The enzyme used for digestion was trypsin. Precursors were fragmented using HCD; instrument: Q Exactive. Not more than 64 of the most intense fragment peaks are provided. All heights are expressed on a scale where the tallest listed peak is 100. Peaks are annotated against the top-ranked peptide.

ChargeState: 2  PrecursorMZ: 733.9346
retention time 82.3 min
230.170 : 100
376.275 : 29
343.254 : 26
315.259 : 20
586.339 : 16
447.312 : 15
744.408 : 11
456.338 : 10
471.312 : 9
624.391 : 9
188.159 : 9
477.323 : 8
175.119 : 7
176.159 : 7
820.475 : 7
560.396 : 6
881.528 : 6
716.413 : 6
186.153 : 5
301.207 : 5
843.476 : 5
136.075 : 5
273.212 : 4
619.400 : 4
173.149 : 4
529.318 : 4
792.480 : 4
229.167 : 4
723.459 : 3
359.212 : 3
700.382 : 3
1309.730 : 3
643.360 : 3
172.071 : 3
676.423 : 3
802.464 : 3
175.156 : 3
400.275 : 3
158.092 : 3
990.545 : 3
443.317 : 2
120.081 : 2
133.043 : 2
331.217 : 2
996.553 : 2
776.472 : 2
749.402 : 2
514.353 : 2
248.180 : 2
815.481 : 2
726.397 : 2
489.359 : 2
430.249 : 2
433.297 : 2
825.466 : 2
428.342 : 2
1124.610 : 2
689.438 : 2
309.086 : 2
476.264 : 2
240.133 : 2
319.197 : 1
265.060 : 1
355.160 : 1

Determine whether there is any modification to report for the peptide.
Yes, specifically a TMT 6/10/11-plex tag on the N-terminus and a TMT 6/10/11-plex tag on K9.

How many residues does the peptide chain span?
Peptide length = 9 residues.

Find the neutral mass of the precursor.
1465.855 Da, found by subtracting 1.00728 from the m/z and multiplying the difference by 2.

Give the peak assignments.
376.275 y1 +K[+229.1629]; 489.359 y2 +I; 723.459 y4 +SF; 881.528 y6 +GT; 996.553 y7 +D; 1124.610 y8 +Q; 343.254 b1 +[+229.1629]-L; 471.312 b2 +Q; 586.339 b3 +D; 643.360 b4 +G; 744.408 b5 +T; 619.400 y3-NH3; 726.397 b5-H2O; 315.259 a1; 443.317 a2; 716.413 a5; 120.081 immonium F; 230.170 intact tag

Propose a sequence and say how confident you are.
- [+229.1629]-LQDGTSFIK[+229.1629], 99%

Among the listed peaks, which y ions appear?
y1, y2, y4, y6, y7 and y8.

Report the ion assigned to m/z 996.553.
Identity of m/z 996.553: y7 - the last 7 residues (DGTSFIK), charge 1+.

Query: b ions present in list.
b1, b2, b3, b4 and b5.

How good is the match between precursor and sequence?
Calculation gives m/z 733.9346, hence an error of 0.0 ppm.